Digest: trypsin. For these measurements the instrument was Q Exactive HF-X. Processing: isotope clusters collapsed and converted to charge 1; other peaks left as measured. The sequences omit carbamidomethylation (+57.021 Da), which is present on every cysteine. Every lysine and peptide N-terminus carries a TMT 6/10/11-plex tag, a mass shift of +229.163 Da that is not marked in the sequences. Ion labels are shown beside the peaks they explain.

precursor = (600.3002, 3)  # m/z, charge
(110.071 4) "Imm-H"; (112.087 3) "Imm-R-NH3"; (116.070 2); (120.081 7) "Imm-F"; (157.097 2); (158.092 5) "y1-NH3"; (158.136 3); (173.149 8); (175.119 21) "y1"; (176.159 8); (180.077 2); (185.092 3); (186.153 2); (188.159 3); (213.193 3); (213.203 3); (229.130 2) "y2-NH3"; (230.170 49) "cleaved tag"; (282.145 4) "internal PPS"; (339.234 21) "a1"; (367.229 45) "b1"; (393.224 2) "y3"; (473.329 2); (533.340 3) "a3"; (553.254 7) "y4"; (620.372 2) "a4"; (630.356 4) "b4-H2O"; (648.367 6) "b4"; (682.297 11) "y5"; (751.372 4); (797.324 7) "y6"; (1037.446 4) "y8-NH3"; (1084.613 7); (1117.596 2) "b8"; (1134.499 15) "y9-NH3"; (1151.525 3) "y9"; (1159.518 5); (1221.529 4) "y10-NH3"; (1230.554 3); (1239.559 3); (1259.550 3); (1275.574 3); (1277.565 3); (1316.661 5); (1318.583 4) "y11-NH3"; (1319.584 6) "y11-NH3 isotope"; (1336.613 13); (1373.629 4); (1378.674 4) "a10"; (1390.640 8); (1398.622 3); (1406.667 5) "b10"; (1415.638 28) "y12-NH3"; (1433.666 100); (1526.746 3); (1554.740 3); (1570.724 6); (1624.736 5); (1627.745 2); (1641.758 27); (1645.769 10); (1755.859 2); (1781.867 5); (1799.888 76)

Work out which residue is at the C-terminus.
That is arginine (R).

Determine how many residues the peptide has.
A total of 13 residues.

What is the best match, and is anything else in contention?
1) HPPSPTRDECFAR 99%

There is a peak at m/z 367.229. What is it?
m/z 367.229 is identified as b1, representing the first residue (H), charge 1+.

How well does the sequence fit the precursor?
From the calculated m/z, 600.3001, an error of +0.2 ppm follows.

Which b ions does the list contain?
b1, b4, b8 and b10.